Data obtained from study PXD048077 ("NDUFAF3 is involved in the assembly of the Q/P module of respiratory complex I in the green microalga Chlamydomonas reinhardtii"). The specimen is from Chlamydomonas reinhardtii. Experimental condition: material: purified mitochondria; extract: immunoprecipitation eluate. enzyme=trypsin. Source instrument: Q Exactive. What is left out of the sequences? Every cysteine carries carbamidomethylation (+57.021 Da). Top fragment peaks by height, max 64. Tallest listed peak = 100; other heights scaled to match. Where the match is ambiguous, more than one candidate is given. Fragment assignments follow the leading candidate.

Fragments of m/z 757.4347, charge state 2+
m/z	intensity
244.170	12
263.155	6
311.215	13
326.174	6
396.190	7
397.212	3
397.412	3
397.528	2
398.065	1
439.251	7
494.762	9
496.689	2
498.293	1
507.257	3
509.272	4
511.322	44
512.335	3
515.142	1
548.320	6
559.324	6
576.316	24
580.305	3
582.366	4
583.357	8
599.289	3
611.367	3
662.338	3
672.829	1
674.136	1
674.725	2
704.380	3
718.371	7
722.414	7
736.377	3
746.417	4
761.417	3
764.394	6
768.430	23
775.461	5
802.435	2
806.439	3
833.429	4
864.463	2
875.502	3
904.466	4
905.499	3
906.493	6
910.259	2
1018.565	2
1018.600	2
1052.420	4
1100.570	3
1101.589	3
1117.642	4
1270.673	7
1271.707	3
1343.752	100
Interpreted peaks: 244.17 y2 | 397.21 b4 | 439.25 int(PEVI) | 511.32 y5 | 559.32 y10^2 | 576.32 int(PEVIH) | 582.37 y6 | 746.42 b7 | 768.43 y7 | 905.50 y8 | 1018.60 y9 | 1100.57 b10 | 1117.64 y10 | 1270.67 b12 | 1343.75 y12
First choice: AVPEVIHWAPGLPK - 99%
Modified residues: none | Theoretical neutral mass: 1512.8453 Da | Error: +6.3 ppm | Share of listed intensity explained: 60% | Bonds covered: 9 of 13 | Observed mass: 1512.855 Da | Specificity: one end was not made by the enzyme